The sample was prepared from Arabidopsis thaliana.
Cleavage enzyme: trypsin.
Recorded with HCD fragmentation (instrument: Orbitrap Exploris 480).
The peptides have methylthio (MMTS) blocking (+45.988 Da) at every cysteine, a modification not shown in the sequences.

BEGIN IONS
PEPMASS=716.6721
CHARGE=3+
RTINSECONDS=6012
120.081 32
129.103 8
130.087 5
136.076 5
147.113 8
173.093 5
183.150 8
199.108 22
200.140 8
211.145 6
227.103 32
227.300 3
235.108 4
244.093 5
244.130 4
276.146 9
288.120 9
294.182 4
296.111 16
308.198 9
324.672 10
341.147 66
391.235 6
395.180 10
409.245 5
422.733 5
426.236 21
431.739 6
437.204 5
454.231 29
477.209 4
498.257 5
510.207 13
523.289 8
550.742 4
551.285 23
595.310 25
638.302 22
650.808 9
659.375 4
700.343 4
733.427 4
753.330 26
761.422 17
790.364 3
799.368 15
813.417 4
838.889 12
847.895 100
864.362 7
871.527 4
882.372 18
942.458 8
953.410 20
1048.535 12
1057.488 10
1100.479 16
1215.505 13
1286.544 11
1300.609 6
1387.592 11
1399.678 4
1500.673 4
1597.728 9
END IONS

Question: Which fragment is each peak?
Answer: y1 +K 147.113, y2 +C 296.111, y3 +V 395.180, y4 +D 510.207, y5 +K 638.302, y6 +D 753.330, y7 +E 882.372, y8 +A 953.410, y8²⁺ 477.209, y9 +F 1100.479, y9²⁺ 550.742, y10 +D 1215.505, y11 +A 1286.544, y12 +T 1387.592, y13 +L 1500.673, y14 +P 1597.728, y14²⁺ 799.368, y15²⁺ +P 847.895, b2 +PE 227.103, b3 +N 341.147, b4 +L 454.231, b5 +P 551.285, b7 +PL 761.422, b10 +TAD 1048.535, y1-H2O 129.103, y1-NH3 130.087, y7-H2O 864.362, y14-H2O²⁺ 790.364, y15-H2O²⁺ 838.889, b4-NH3 437.204, a2 199.108, a4 426.236, a5 523.289, a7 733.427, int. TA 173.093, int. LP-CO 183.150, int. LP 211.145, int. EN 244.093, int. DK 244.130, int. TAD 288.120, int. LPP 308.198, int. PPLT 409.245, int. PLTAD 498.257, int. PPLTAD 595.310, imm(F) 120.081

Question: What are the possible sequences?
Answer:
1. PENLPPLTADFAEDKDVCK [very high, 99%]

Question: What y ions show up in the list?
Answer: y1, y2, y3, y4, y5, y6, y7, y8, y9, y10, y11, y12, y13, y14 and y15.

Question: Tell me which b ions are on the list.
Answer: b2, b3, b4, b5, b7 and b10.